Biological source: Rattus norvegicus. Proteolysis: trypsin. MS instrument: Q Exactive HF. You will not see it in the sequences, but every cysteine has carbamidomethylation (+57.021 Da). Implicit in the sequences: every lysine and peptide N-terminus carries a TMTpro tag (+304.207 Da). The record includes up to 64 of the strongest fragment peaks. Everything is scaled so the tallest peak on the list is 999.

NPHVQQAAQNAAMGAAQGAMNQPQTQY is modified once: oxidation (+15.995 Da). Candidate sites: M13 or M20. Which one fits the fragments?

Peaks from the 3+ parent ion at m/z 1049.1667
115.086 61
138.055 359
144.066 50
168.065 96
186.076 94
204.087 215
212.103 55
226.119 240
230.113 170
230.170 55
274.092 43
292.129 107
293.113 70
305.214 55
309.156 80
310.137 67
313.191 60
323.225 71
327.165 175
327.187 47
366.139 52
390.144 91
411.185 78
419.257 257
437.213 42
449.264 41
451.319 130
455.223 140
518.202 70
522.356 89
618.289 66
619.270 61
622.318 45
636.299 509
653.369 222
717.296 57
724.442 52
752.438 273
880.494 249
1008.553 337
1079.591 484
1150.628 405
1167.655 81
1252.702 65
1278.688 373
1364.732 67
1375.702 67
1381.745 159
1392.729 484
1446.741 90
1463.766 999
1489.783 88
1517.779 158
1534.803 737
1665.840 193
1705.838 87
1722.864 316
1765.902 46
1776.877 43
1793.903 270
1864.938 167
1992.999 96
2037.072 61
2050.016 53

The assignment to M20 agrees with b13 at 1665.840, b14 at 1722.864 and b15 at 1793.903, while the assignment to M13 does not. M20 carries the modification: NPHVQQAAQNAAMGAAQGAM(+15.99)NQPQTQY.

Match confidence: 99%
Annotated peaks: {"212.10": "QT-H2O internal", "226.12": "QP internal", "230.11": "QT internal", "292.13": "y2-H2O", "293.11": "y2-NH3", "305.21": "tag ion", "309.16": "PQT-H2O internal", "310.14": "y2", "327.17": "PQT internal", "327.19": "b3^2", "390.14": "M(+15.99)NQ internal", "411.19": "y3", "419.26": "b1", "455.22": "QPQT internal", "618.29": "y5-H2O", "619.27": "y5-NH3", "636.30": "y5", "653.37": "b3", "724.44": "a4", "752.44": "b4", "880.49": "b5", "1008.55": "b6", "1079.59": "b7", "1150.63": "b8", "1278.69": "b9", "1364.73": "a10", "1375.70": "b10-NH3", "1392.73": "b10", "1446.74": "b11-NH3", "1463.77": "b11", "1517.78": "b12-NH3", "1534.80": "b12", "1665.84": "b13", "1705.84": "b14-NH3", "1722.86": "b14", "1765.90": "a15", "1776.88": "b15-NH3", "1793.90": "b15", "1864.94": "b16", "1993.00": "b17", "2050.02": "b18"}